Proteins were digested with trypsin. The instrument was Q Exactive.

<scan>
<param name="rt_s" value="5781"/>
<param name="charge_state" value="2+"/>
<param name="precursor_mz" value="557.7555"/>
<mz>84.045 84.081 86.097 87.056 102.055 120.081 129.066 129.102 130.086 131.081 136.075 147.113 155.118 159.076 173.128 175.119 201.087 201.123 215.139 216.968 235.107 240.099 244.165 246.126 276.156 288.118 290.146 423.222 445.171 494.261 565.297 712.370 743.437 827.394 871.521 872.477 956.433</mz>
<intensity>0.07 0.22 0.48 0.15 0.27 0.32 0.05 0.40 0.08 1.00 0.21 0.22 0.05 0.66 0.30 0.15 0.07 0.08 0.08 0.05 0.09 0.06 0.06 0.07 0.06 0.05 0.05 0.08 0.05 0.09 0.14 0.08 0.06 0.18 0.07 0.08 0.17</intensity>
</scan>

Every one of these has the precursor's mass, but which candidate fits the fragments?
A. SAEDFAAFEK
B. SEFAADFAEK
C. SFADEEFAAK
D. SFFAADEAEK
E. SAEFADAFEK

A, which is SAEDFAAFEK. In terms of matched b and y ions, the counts are 10 for A, 3 for B, 3 for C, 3 for D and 8 for E.

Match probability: 99%
Ions assigned: 84.05: imm E-H2O; 84.08: imm K-NH3; 102.06: imm E; 120.08: imm F; 129.10: y1-H2O; 130.09: y1-NH3; 131.08: a2; 147.11: y1; 159.08: b2; 201.09: int. AE; 276.16: y2; 288.12: b3; 423.22: y3; 494.26: y4; 565.30: y5; 712.37: y6; 827.39: y7; 956.43: y8